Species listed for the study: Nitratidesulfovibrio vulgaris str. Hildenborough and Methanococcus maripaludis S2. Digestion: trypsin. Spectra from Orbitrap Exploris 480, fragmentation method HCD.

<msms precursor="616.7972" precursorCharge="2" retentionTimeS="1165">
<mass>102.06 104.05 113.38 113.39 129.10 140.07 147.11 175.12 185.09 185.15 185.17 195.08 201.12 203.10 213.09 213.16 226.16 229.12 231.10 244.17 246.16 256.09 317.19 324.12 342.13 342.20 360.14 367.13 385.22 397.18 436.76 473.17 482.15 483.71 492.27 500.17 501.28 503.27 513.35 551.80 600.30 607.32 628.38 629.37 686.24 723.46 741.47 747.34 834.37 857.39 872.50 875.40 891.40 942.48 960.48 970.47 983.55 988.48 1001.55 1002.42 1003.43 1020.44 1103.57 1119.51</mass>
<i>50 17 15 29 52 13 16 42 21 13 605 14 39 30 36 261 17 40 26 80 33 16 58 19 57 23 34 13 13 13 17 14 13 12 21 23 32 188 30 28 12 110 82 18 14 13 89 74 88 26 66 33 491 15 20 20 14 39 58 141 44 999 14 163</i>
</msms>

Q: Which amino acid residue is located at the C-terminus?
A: That is arginine (R).

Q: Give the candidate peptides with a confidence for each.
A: IVEGSEDWAAR (confidence 0.90)

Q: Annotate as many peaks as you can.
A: 1020.44 is y(9); 185.17 is a(2); 891.40 is y(8); 213.16 is b(2); 503.27 is y(4); 1119.51 is y(10); 834.37 is y(7); 747.34 is y(6); 317.19 is y(3); 102.06 is E immonium; 175.12 is y(1); 229.12 is int(VE); 201.12 is int(VE-CO); 246.16 is y(2); 342.20 is b(3)
Likely interfering peptide: ETEMIDRLPK (2+), giving 147.11 is y(1); 231.10 is b(2); 244.17 is y(2); 360.14 is b(3); 513.35 is y(4); 628.38 is y(5); 741.47 is y(6); 872.50 is y(7); 875.40 is b(7); 988.48 is b(8); 1001.55 is y(8)